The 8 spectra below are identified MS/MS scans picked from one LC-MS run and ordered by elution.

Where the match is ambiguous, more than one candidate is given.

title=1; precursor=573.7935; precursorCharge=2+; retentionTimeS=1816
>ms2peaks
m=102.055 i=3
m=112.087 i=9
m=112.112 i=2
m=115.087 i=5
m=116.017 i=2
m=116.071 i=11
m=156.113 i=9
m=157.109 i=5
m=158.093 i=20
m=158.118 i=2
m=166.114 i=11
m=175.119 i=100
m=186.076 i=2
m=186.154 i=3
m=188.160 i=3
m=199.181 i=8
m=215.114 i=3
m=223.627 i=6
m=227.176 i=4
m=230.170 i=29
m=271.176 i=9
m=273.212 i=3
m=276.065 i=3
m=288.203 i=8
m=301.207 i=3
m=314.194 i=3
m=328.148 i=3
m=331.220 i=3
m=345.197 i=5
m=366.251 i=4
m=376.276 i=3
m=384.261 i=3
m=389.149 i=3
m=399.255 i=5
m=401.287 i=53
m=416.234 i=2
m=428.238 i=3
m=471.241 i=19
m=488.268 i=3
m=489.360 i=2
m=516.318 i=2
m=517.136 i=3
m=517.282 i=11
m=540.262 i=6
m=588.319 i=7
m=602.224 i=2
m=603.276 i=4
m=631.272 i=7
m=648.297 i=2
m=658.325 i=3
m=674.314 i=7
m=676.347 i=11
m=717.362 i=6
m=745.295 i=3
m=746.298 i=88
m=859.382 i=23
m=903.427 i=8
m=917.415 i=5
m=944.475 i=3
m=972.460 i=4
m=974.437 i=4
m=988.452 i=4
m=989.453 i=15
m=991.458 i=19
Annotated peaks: 112.087 -> imm(R-NH3); 157.109 -> y1-H2O; 158.093 -> y1-NH3; 175.119 -> y1; 199.181 -> internal-LL-CO; 227.176 -> internal-LL; 230.170 -> tag ion; 271.176 -> y2-NH3; 288.203 -> y2; 384.261 -> y3-NH3; 401.287 -> y3; 516.318 -> y4; 603.276 -> a3; 631.272 -> b3; 746.298 -> b4; 859.382 -> b5; 944.475 -> a6; 972.460 -> b6
Candidate: [+229.1629]-SFEDLLR with a potassium ion in place of a proton (+37.956 Da) (unlocalised)
P(correct): 0.90

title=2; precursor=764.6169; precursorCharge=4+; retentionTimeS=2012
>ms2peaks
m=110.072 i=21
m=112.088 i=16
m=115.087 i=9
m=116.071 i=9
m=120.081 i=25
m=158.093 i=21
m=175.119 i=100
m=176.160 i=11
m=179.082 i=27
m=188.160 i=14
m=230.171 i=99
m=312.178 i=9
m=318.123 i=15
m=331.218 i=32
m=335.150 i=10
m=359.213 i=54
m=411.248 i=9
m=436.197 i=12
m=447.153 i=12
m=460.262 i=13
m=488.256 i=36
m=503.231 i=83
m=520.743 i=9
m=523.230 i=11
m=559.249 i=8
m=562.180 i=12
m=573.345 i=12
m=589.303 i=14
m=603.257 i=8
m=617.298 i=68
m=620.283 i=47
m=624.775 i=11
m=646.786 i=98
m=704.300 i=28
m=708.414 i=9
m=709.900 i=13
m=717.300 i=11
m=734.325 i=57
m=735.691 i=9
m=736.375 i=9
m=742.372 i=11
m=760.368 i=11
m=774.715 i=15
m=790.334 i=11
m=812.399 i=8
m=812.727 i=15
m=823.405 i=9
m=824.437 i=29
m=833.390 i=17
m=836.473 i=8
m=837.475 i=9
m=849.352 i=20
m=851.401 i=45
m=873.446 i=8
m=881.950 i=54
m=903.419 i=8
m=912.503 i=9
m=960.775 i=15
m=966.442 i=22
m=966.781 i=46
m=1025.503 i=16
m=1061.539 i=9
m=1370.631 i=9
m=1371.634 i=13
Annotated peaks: 112.088 -> imm(R-NH3); 120.081 -> imm(F); 158.093 -> y1-NH3; 175.119 -> y1; 230.171 -> tag ion; 318.123 -> y2-NH3; 331.218 -> a1; 335.150 -> y2; 359.213 -> b1; 436.197 -> y3; 460.262 -> a2; 488.256 -> b2; 503.231 -> y8^2+; 523.230 -> y4; 589.303 -> a3; 603.257 -> y5-NH3; 617.298 -> b3; 620.283 -> y5; 646.786 -> y11^2+; 704.300 -> y12^2+; 709.900 -> b8^2+; 717.300 -> y6-NH3; 734.325 -> y6; 812.399 -> b17^3+; 812.727 -> b17^3+ iso1; 823.405 -> a5; 824.437 -> b10^2+; 833.390 -> b5-H2O; 849.352 -> y7; 851.401 -> b5; 881.950 -> b11^2+; 912.503 -> internal-PLK[+229.1629]NDD; 960.775 -> b21^3+; 1025.503 -> b14^2+; 1061.539 -> b7
Candidate: [+229.1629]-EEEFSPLK[+229.1629]NDDTADRDNPSTC[+57.0215]R via the M+1 peak
P(correct): 0.99

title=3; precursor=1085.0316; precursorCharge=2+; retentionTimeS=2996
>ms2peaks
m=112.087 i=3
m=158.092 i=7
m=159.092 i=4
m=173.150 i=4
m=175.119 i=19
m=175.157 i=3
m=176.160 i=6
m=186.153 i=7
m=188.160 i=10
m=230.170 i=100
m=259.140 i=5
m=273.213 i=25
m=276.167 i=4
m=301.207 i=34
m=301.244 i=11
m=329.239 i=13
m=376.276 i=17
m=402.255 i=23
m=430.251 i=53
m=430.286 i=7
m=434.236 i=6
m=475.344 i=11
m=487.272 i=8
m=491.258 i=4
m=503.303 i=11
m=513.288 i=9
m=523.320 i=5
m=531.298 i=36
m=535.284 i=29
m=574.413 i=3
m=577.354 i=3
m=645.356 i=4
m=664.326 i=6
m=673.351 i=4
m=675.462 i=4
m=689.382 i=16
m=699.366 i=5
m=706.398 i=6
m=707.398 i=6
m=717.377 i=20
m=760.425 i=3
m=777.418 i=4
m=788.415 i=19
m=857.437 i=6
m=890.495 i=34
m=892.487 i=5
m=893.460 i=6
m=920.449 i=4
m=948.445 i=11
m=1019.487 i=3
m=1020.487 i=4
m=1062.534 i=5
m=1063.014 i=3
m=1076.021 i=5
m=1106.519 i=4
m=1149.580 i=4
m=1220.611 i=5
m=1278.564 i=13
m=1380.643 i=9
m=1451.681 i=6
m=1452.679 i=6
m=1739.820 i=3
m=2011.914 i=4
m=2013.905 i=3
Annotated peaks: 112.087 -> imm(R-NH3); 158.092 -> y1-NH3; 159.092 -> imm(W); 175.119 -> y1; 230.170 -> tag ion; 259.140 -> y2-NH3; 273.213 -> a1; 276.167 -> y2; 301.207 -> b1; 402.255 -> a2; 430.251 -> b2; 434.236 -> y4; 503.303 -> a3; 513.288 -> b3-H2O; 531.298 -> b3; 535.284 -> y5; 664.326 -> y6; 689.382 -> a4; 699.366 -> b4-H2O; 717.377 -> b4; 760.425 -> a5; 777.418 -> y7; 788.415 -> b5; 890.495 -> y8; 920.449 -> a6; 948.445 -> b6; 1019.487 -> b7; 1020.487 -> b7 iso1; 1062.534 -> y10; 1076.021 -> prec-NH3^2+; 1106.519 -> b8; 1149.580 -> y11; 1220.611 -> y12; 1278.564 -> b10; 1380.643 -> y13; 1451.681 -> y14; 1452.679 -> y14 iso1
Candidate: [+229.1629]-AETWAC[+57.0215]ASGDLLETGTTR via the M+1 peak
P(correct): 0.99

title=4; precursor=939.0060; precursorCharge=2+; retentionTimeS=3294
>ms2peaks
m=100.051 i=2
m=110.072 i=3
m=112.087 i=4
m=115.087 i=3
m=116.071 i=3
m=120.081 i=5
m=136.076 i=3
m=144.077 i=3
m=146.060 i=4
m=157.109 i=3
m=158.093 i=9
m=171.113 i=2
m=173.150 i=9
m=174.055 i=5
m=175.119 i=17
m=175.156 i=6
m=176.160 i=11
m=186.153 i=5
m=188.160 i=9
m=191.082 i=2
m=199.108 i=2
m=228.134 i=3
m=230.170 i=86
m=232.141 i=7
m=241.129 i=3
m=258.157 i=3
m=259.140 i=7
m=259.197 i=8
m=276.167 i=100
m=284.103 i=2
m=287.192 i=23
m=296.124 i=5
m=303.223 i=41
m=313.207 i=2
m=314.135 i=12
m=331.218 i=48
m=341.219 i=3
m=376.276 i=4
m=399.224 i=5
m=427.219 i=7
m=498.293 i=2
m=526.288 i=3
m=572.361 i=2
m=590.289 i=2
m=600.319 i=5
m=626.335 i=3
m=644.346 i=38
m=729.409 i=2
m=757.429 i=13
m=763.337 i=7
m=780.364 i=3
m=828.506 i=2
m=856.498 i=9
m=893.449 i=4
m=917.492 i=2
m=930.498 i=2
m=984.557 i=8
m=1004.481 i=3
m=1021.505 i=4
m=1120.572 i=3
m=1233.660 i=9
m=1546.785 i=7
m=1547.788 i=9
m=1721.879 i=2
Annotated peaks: 112.087 -> imm(R-NH3); 157.109 -> y1-H2O; 158.093 -> y1-NH3; 171.113 -> internal-PT-CO; 175.119 -> y1; 199.108 -> internal-PT; 228.134 -> internal-VQ; 230.170 -> tag ion; 258.157 -> y2-H2O; 259.140 -> y2-NH3; 276.167 -> y2; 296.124 -> internal-PTD-H2O; 303.223 -> a1; 314.135 -> internal-PTD; 331.218 -> b1; 341.219 -> internal-LVQ; 427.219 -> internal-PTDL; 526.288 -> internal-PTDLV; 590.289 -> y5; 626.335 -> b4-H2O; 644.346 -> b4; 757.429 -> b5; 763.337 -> y6-NH3; 780.364 -> y6; 828.506 -> a6; 856.498 -> b6; 893.449 -> y7; 930.498 -> prec-NH3^2+; 984.557 -> b7; 1004.481 -> y8-NH3; 1021.505 -> y8; 1120.572 -> y9; 1233.660 -> y10; 1546.785 -> y13; 1547.788 -> y13 iso1
Candidate: [+229.1629]-TPTDLVQLW[+3.9949]QADTR
P(correct): 0.90

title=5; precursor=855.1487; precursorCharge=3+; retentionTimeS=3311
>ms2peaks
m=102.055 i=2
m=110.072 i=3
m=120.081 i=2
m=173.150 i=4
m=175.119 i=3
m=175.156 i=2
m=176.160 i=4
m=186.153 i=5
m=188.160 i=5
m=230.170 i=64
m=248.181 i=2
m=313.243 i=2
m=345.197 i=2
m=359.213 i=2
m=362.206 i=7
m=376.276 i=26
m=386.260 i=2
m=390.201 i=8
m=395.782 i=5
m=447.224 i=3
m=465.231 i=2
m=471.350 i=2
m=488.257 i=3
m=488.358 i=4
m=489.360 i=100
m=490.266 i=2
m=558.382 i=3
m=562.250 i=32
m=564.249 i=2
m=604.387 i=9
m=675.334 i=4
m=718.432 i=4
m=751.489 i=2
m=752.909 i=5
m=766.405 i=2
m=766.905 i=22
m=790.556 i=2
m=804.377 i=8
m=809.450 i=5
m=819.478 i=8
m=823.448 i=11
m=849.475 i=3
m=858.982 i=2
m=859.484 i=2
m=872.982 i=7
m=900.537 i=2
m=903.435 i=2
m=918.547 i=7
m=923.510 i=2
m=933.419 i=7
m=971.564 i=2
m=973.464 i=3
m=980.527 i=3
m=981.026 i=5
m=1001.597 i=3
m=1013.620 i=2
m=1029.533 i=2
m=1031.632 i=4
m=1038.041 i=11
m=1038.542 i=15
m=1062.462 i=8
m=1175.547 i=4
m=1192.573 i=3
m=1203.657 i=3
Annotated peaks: 102.055 -> imm(E); 230.170 -> tag ion; 362.206 -> a1; 376.276 -> y1; 390.201 -> b1; 447.224 -> b2; 471.350 -> y2-H2O; 489.360 -> y2; 562.250 -> b3; 604.387 -> y3; 675.334 -> b4; 718.432 -> y4; 751.489 -> y9^2+; 766.905 -> b9^2+; 804.377 -> b5; 819.478 -> y5; 823.448 -> b10^2+; 849.475 -> prec-NH3^3+; 872.982 -> b11^2+; 900.537 -> y6-H2O; 918.547 -> y6; 923.510 -> b12^2+; 933.419 -> b6; 980.527 -> b13^2+; 981.026 -> b13^2+ iso1; 1001.597 -> y13^2+; 1013.620 -> y7-H2O; 1029.533 -> b14-NH3^2+; 1031.632 -> y7; 1038.041 -> b14^2+; 1038.542 -> b14^2+ iso1; 1062.462 -> b7; 1175.547 -> b8
Candidate: [+229.1629]-C[+57.0215]GDLEEELK[+229.1629]IVTNN[+0.9840]LK[+229.1629]
P(correct): 0.99

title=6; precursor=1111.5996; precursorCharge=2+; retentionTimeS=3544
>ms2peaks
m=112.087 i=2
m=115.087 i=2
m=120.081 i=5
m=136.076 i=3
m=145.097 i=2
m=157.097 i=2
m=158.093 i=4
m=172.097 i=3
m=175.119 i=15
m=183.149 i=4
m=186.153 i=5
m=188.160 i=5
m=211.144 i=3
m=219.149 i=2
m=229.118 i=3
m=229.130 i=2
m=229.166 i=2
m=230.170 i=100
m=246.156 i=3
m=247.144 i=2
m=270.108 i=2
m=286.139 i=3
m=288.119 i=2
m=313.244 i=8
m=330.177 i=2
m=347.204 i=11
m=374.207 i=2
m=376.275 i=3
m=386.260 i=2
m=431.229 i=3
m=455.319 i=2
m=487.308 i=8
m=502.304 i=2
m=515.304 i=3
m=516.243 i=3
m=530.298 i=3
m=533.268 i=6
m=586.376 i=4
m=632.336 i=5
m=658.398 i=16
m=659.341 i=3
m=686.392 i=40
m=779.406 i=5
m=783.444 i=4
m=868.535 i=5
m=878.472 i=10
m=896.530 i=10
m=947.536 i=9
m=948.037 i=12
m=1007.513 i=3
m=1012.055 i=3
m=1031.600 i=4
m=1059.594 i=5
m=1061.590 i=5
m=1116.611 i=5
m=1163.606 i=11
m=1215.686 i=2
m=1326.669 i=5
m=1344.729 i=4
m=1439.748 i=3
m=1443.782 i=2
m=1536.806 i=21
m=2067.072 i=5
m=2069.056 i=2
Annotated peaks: 112.087 -> imm(R-NH3); 120.081 -> imm(F); 136.076 -> imm(Y); 157.097 -> internal-GV; 158.093 -> y1-NH3; 175.119 -> y1; 183.149 -> internal-PL-CO; 211.144 -> internal-PL; 219.149 -> internal-VF-CO; 229.118 -> internal-VE; 229.130 -> y2-NH3; 230.170 -> tag ion; 246.156 -> y2; 247.144 -> internal-VF; 270.108 -> internal-GET-H2O; 286.139 -> internal-GVE; 288.119 -> internal-GET; 330.177 -> y3-NH3; 347.204 -> y3; 374.207 -> internal-PLY; 431.229 -> y8-NH3^2+; 516.243 -> y5-NH3; 530.298 -> internal-PLYGV; 533.268 -> y5; 632.336 -> y6; 658.398 -> a3; 659.341 -> internal-PLYGVE; 686.392 -> b3; 779.406 -> y7; 783.444 -> b4; 868.535 -> a5; 878.472 -> y8; 896.530 -> b5; 1007.513 -> y9; 1031.600 -> a6; 1059.594 -> b6; 1116.611 -> b7; 1163.606 -> y11; 1215.686 -> b8; 1326.669 -> y12; 1344.729 -> b9; 1439.748 -> y13; 1443.782 -> b10; 1536.806 -> y14
Candidate: [+229.1629]-VEK[+100.0160]PLYGVEVFVGETAR
P(correct): 0.90

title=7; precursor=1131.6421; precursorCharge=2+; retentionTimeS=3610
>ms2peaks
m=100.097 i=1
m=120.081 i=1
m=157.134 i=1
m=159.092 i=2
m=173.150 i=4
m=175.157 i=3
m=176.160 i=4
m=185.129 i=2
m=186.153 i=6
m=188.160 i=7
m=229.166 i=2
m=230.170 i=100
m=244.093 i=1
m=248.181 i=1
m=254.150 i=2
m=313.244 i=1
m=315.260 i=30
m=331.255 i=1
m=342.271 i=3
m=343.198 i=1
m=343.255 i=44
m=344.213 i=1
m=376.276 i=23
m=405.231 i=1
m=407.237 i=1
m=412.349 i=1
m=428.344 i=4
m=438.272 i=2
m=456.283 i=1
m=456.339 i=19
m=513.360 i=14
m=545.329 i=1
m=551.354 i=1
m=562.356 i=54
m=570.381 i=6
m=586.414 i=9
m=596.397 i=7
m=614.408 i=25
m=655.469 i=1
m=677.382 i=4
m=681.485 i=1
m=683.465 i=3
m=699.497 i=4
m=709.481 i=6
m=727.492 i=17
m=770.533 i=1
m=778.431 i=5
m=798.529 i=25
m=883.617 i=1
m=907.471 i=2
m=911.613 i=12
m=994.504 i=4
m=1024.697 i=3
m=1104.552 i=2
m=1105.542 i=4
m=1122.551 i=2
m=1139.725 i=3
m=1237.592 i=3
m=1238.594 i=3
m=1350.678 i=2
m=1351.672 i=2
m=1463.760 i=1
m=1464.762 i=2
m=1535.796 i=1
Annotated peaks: 157.134 -> internal-LA-CO; 159.092 -> imm(W); 185.129 -> internal-LA; 230.170 -> tag ion; 244.093 -> internal-DQ; 315.260 -> a1; 343.198 -> internal-GTLA; 343.255 -> b1; 376.276 -> y1; 428.344 -> a2; 456.339 -> b2; 513.360 -> b3; 545.329 -> y2-NH3; 562.356 -> y2; 586.414 -> a4; 596.397 -> b4-H2O; 614.408 -> b4; 677.382 -> y3; 699.497 -> a5; 709.481 -> b5-H2O; 727.492 -> b5; 770.533 -> a6; 778.431 -> y4; 798.529 -> b6; 883.617 -> a7; 907.471 -> y5; 911.613 -> b7; 994.504 -> y6; 1024.697 -> b8; 1104.552 -> y7-H2O; 1105.542 -> y7-NH3; 1139.725 -> b9; 1237.592 -> y8; 1238.594 -> y8 iso1; 1350.678 -> y9; 1351.672 -> y9 iso1; 1463.760 -> y10; 1464.762 -> y10 iso1
Candidate: [+229.1629]-ILGTLALIDQSETDWK[+229.1629] via the M+1 peak
P(correct): 0.90

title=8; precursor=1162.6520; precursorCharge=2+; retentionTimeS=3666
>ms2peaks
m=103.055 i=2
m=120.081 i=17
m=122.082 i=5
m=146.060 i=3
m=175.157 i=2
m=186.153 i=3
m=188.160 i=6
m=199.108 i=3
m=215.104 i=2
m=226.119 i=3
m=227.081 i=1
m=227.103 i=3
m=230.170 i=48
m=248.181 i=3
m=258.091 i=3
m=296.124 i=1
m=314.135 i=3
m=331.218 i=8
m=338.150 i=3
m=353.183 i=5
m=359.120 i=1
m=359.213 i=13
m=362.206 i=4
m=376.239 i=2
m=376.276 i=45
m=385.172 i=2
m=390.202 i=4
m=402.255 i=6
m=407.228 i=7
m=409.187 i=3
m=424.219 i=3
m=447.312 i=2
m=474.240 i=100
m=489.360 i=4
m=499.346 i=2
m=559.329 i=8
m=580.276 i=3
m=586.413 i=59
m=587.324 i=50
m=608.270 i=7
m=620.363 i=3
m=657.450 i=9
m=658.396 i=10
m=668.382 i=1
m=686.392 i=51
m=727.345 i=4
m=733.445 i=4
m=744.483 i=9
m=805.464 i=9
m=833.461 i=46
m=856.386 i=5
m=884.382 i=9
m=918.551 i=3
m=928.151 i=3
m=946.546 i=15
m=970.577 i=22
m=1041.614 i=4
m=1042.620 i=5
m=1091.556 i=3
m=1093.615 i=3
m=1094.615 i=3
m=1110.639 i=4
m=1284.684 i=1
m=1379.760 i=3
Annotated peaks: 120.081 -> imm(F); 199.108 -> internal-PE-CO; 227.103 -> internal-PE; 230.170 -> tag ion; 296.124 -> internal-PES-H2O; 314.135 -> internal-PES; 331.218 -> a1; 338.150 -> internal-FW[+3.9949]; 359.213 -> b1; 376.276 -> y1; 385.172 -> internal-APES; 409.187 -> internal-FW[+3.9949]A; 474.240 -> b2; 489.360 -> y2; 559.329 -> a3; 586.413 -> y3; 587.324 -> b3; 657.450 -> y4; 658.396 -> a4; 668.382 -> b4-H2O; 686.392 -> b4; 744.483 -> y5; 805.464 -> a5; 833.461 -> b5; 918.551 -> a6; 946.546 -> b6; 970.577 -> y7; 1041.614 -> y8; 1093.615 -> b7; 1094.615 -> b7 iso1
Candidate: [+229.1629]-EDLVFIFW[+3.9949]APESAPLK[+229.1629]
P(correct): 0.90

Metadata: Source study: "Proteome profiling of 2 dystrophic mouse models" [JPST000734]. Organism of origin: Mus musculus. Conditions of this sample: strain: C57BL/6 background; material: tibialis anterior muscle; health: mixed: healthy and Duchenne muscular dystrophy models; multiplexed genotypes: wild type, mdx, mdx52 (3 mice each); fraction: IEF fraction 22. Proteins were digested with trypsin. Run on Q Exactive, fragmented with HCD.